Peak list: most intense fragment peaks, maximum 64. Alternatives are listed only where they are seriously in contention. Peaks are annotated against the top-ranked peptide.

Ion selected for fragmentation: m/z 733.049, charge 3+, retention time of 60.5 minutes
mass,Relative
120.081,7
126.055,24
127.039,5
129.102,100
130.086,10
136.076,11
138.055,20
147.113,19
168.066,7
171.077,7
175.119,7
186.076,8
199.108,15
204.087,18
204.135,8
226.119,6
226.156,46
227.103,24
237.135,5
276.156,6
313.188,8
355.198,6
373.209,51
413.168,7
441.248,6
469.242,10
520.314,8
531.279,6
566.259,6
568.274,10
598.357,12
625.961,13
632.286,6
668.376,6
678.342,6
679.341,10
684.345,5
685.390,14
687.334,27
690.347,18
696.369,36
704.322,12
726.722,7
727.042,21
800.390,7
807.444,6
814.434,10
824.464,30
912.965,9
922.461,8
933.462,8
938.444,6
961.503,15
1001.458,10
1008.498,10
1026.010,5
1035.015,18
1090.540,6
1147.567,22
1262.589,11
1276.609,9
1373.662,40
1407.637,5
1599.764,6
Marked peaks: y1 = 147.113 | y2 = 276.156 | y3 = 373.209 | y5 = 598.357 | y6 = 685.390 | y7 = 814.434 | y8 = 961.503 | y9 = 1090.540 | y10 = 1147.567 | y11 = 1276.609 | y12 = 1373.662 | y12²⁺ = 687.334 | y16²⁺ = 922.461 | y18²⁺ = 1035.015 | y18³⁺ = 690.347 | b2 = 226.156 | b4 = 469.242 | b6 = 696.369 | b7 = 824.464 | b14 = 1599.764 | b14²⁺ = 800.390 | b16²⁺ = 912.965 | b18²⁺ = 1026.010 | y1-H2O = 129.102 | y1-NH3 = 130.086 | y3-H2O = 355.198 | b4-H2O²⁺ = 226.119 | b5-NH3 = 566.259 | b6-NH3 = 679.341 | b7-NH3 = 807.444 | a4 = 441.248 | a6 = 668.376 | precursor-H2O³⁺ = 727.042 | int(PE-CO) = 199.108 | int(PE) = 227.103 | int(SPK) = 313.188 | int(PEGE) = 413.168 | int(PQDNL) = 568.274 | immonium F = 120.081
Proposed peptides: {"KPQDNLKPEGEFESPKPEK": "99%"}
Mods: none; Elemental formula: C97H153N25O33; Intensity explained: 74%; Bond coverage: 16 of 18; Observed mass: 2196.125 Da; Order not fixed by the main ion series: N5-L6, P15-K16

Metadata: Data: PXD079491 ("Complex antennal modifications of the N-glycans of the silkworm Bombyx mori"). Sample origin: Bombyx mori. Experimental condition: extract: HILIC glycopeptide enrichment, trypsin in-solution digest. Proteins were subjected to digestion with trypsin. Mass spectrometer Q Exactive HF, fragmentation HCD.